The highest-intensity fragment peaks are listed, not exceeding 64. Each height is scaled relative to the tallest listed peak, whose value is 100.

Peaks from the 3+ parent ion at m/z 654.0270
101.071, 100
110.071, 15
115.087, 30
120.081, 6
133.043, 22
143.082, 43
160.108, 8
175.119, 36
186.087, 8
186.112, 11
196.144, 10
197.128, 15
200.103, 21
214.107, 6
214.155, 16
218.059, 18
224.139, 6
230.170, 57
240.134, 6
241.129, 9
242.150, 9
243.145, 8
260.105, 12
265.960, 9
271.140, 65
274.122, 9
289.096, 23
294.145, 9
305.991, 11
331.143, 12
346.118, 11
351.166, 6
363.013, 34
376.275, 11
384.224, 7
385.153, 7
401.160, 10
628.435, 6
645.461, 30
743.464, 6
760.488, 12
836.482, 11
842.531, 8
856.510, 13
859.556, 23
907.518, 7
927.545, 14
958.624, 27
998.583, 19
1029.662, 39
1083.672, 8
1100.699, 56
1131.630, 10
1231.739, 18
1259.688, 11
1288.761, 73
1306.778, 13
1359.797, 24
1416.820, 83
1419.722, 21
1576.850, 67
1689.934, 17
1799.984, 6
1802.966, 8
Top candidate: AAQLC[Carbamidomethyl]GAGMAAVVDK[TMT6plex]IR
Match confidence: high, 99%
Share of listed intensity explained: 76%
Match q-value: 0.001
Observed mass: 1959.059 Da
Peak assignments:
175.119  y1
645.461  y3
760.488  y4
859.556  y5
958.624  y6
1029.662  y7
1100.699  y8
1231.739  y9
1288.761  y10
1359.797  y11
1416.820  y12
1576.850  y13
1689.934  y14
143.082  b2
271.140  b3
384.224  b4
628.435  y3-17
743.464  y4-17
842.531  y5-17
1083.672  y8-17
1799.984  y15-18
115.087  a2
243.145  a3
186.087  internal GAG
200.103  internal AQ
214.155  internal QL-28
218.059  internal C[Carbamidomethyl]G
242.150  internal QL
260.105  internal AGM
274.122  internal LC[Carbamidomethyl]
289.096  internal C[Carbamidomethyl]GA
331.143  internal LC[Carbamidomethyl]G
346.118  internal C[Carbamidomethyl]GAG
101.071  imm Q
133.043  imm C(cam)
230.170  intact tag

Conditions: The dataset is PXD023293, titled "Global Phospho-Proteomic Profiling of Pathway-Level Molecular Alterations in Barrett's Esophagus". The origin of the sample is Homo sapiens. The protein sample was treated with trypsin for digestion. The instrument was Q Exactive HF-X. Fragment peaks have been charge-reduced to 1+ wherever their charge could be determined.